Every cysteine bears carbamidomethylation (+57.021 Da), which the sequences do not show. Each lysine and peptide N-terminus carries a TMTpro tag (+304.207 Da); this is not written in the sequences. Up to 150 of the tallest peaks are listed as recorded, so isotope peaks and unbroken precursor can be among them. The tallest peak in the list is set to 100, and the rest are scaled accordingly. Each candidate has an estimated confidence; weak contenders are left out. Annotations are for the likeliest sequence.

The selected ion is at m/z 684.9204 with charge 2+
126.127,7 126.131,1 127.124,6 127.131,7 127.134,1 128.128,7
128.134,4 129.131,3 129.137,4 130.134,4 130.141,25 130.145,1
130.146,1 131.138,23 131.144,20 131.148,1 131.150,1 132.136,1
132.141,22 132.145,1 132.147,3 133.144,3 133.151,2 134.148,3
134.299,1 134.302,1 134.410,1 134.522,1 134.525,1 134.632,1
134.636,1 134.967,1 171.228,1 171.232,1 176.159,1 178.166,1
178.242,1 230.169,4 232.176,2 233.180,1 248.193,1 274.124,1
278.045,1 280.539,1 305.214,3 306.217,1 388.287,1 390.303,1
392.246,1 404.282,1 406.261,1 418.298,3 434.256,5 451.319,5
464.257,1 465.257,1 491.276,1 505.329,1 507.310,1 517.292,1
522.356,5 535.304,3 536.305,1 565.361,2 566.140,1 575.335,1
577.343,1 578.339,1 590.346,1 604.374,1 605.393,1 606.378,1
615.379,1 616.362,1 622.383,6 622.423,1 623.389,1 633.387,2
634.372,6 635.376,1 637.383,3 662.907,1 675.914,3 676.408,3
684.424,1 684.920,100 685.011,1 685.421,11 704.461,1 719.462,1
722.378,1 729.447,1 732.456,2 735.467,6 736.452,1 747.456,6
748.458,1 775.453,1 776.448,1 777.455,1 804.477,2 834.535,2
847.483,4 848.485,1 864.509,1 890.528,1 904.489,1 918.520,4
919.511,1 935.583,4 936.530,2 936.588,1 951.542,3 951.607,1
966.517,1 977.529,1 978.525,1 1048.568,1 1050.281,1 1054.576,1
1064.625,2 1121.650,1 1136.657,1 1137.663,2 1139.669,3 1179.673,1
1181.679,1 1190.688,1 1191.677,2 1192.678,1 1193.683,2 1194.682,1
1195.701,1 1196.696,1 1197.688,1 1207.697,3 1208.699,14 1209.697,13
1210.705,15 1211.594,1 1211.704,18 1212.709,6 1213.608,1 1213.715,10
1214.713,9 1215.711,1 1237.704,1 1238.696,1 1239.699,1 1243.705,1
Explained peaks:
| m/z | ion |
|---|---|
| 451.319 | y1 +K |
| 522.356 | y2 +A |
| 637.383 | y3 +D |
| 736.452 | y4 +V |
| 864.509 | y5 +Q |
| 951.542 | y6 +S |
| 418.298 | b1 +I |
| 505.329 | b2 +S |
| 633.387 | b3 +Q |
| 732.456 | b4 +V |
| 847.483 | b5 +D |
| 918.520 | b6 +A |
| 615.379 | b3-H2O |
| 616.362 | b3-NH3 |
| 390.303 | a1 |
| 605.393 | a3 |
| 704.461 | a4 |
| 890.528 | a6 |
| 675.914 | precursor-H2O 2+ |
| 676.408 | precursor-NH3 2+ |
| 684.920 | precursor 2+ |
| 305.214 | tag ion |
| 126.127 | reporter ion |
| 126.131 | reporter ion |
| 127.124 | reporter ion |
| 127.131 | reporter ion |
| 127.134 | reporter ion |
| 128.128 | reporter ion |
| 128.134 | reporter ion |
| 129.131 | reporter ion |
| 129.137 | reporter ion |
| 130.134 | reporter ion |
| 130.141 | reporter ion |
| 130.145 | reporter ion |
| 130.146 | reporter ion |
| 131.138 | reporter ion |
| 131.144 | reporter ion |
| 131.148 | reporter ion |
| 131.150 | reporter ion |
| 132.136 | reporter ion |
| 132.141 | reporter ion |
| 132.145 | reporter ion |
| 132.147 | reporter ion |
| 133.144 | reporter ion |
| 133.151 | reporter ion |
| 134.148 | reporter ion |
| 306.217 | tag ion 13C |
| 685.421 | precursor 2+ 13C |
| 848.485 | b5 13C |
Peptide: ISQVDAK
ID confidence: fairly high
Alternatives: LSQVDAK (very low)
Error: -0.5 ppm
Bonds covered: 6 of 6
Precursor neutral mass: 1367.826 Da

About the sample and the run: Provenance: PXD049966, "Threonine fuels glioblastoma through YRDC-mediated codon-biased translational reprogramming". Organism of origin: Homo sapiens. Sample details: strain: GSC456; material: glioblastoma stem cells; health: glioblastoma; fraction: 04. The digesting enzyme was trypsin. Instrument and fragmentation method: Orbitrap Fusion Lumos, HCD.